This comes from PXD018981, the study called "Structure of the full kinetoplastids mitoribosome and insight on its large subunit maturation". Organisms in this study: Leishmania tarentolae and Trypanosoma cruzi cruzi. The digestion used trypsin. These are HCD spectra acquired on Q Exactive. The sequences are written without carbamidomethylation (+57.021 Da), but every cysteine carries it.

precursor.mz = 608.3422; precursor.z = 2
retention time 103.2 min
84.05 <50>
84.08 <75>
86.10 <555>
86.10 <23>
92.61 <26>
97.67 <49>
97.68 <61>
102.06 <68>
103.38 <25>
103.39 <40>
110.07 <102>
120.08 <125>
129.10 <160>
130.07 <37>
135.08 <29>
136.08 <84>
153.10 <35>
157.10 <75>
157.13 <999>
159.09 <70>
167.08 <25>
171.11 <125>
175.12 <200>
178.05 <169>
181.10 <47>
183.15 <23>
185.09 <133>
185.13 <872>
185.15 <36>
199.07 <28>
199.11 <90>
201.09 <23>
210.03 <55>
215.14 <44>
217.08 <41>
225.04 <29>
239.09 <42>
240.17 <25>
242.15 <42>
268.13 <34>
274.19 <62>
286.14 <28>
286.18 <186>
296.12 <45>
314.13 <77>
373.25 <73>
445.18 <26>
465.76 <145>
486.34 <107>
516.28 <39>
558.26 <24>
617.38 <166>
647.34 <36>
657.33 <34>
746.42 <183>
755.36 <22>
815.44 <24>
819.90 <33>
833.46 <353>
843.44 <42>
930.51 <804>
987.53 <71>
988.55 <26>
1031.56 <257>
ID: AITPSEMLVVR
Conf.: 99%
Calculated monoisotopic mass: 1214.6693 Da
Error: +0.5 ppm
Bond coverage: 9 of 10
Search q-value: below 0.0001
Species: Leishmania tarentolae
Precursor neutral mass: 1214.670 Da
Order taken from the database: A1-I2
Peak labels: 175.12 = y1, 274.19 = y2, 373.25 = y3, 486.34 = y4, 617.38 = y5, 746.42 = y6, 833.46 = y7, 930.51 = y8, 465.76 = y8^2, 1031.56 = y9, 516.28 = y9^2, 185.13 = b2, 286.18 = b3, 843.44 = b8, 815.44 = y7-18, 157.13 = a2, 157.10 = internal PS-28, 167.08 = internal PS-18, 171.11 = internal TP-28, 181.10 = internal TP-18, 185.09 = internal PS, 199.07 = internal SE-18, 199.11 = internal TP, 215.14 = internal IT, 217.08 = internal SE, 296.12 = internal PSE-18, 314.13 = internal PSE, 445.18 = internal PSEM, 558.26 = internal PSEML, 657.33 = internal PSEMLV, 84.05 = Imm-E-18, 86.10 = Imm-L/I, 102.06 = Imm-E